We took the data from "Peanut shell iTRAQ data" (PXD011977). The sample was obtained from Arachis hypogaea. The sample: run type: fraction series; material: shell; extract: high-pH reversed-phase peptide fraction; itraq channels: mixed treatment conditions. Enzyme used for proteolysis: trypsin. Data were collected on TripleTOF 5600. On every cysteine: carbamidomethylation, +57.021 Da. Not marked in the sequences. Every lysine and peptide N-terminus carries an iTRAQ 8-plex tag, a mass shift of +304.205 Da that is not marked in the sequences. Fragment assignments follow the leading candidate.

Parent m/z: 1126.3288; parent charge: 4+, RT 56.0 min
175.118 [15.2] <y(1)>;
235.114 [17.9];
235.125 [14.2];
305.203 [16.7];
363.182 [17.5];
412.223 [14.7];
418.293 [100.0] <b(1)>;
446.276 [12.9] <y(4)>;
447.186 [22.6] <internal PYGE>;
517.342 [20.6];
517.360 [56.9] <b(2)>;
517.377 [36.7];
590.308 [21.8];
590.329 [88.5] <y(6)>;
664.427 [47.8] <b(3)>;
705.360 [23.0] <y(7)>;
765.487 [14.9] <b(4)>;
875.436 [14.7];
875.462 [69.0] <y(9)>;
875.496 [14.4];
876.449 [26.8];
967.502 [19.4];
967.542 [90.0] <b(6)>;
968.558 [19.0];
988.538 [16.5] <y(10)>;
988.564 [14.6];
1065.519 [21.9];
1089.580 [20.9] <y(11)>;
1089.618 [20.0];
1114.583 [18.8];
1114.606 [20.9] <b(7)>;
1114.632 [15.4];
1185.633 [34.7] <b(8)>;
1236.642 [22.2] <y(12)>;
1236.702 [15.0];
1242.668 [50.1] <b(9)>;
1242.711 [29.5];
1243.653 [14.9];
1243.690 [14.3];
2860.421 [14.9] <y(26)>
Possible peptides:
  IVFTSDFAGISAEPISNPHQYQPYGEIFTIGLDGSGLTR (prob. 90%)
Elemental formula: C198[13C]7H309N50[15N]O63; Precursor mass error: +2.5 ppm; Explained intensity: 63%; Bonds covered: 17 of 38; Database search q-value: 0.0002; From protein: Dipeptidylpeptidase IV N-terminal domain-containing protein (Ahy_A08g038268, A0A445BT13); Protein positions: 607-645